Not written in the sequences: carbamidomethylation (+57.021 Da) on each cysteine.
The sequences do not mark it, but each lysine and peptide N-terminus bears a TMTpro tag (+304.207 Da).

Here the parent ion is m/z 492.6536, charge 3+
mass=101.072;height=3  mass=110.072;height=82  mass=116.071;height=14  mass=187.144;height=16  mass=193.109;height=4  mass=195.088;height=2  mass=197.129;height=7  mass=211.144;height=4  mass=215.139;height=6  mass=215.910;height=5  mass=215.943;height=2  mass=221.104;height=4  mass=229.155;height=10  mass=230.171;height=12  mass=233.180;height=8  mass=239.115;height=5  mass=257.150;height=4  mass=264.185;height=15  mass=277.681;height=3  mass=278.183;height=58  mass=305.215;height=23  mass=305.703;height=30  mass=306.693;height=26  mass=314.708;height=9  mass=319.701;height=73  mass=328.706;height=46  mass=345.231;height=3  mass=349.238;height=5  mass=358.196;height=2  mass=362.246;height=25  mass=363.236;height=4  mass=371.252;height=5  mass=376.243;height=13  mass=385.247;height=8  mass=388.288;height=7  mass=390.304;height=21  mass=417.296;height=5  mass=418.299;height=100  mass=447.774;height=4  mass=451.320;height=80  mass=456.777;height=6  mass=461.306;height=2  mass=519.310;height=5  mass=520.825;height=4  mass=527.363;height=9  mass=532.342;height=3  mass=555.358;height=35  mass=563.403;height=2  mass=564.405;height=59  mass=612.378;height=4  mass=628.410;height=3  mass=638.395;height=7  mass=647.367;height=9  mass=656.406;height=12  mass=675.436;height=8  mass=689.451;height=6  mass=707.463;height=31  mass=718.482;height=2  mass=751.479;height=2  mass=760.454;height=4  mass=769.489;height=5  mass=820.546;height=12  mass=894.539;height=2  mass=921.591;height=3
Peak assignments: 451.320 -> y1 +K | 564.405 -> y2 +L | 707.463 -> y3 +E(me) | 820.546 -> y4 +L | 921.591 -> y5 +T | 418.299 -> b1 +I | 555.358 -> b2 +H | 278.183 -> b2++ | 656.406 -> b3 +T | 328.706 -> b3++ | 769.489 -> b4 +L | 385.247 -> b4++ | 456.777 -> b5++ +E(me) | 689.451 -> y3-H2O | 345.231 -> y3-H2O++ | 520.825 -> y6-H2O++ | 638.395 -> b3-H2O | 319.701 -> b3-H2O++ | 751.479 -> b4-H2O | 376.243 -> b4-H2O++ | 894.539 -> b5-H2O | 447.774 -> b5-H2O++ | 390.304 -> a1 | 527.363 -> a2 | 628.410 -> a3 | 187.144 -> internal TL-CO | 197.129 -> internal TL-H2O | 215.139 -> internal TL | 221.104 -> internal HT-H2O | 229.155 -> internal LE(me)-CO | 239.115 -> internal HT | 257.150 -> internal LE(me) | 358.196 -> internal TLE(me) | 110.072 -> imm. H | 305.215 -> tag ion
Top hit: IHTLE(me)LK
Probability: 0.90
Molecular formula: C56[13C]14H120N12[15N]4O17
Error: +1.4 ppm
Intensity explained: 77%
Cleavages seen: 6 of 6
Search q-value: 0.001
Source protein: Cell cycle and apoptosis regulator protein 2 (CCAR2, Q8N163)
Position in protein: 833-839
Measured neutral mass: 1474.939 Da

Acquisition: In terms of species, the sample is from Homo sapiens. Thermal proteome profiling of 20 childhood B cell precursor acute lymphoblastic leukemia cell lines was used to detect functional proteoform groups from peptide melting curves and to link proteoform thermal stability to drug sensitivity. Each TMTpro 16-plex set combines eight heating temperatures (41–63 °C) of two cell lines and was deeply fractionated by HiRIEF before LC-MS/MS. Conditions of this sample: material: cells; health: childhood B cell precursor acute lymphoblastic leukemia; extract: soluble protein after heat treatment; fraction: 56. Proteins were cut into peptides with trypsin. The peptide ions were fragmented by HCD; the mass spectrometer was Q Exactive HF.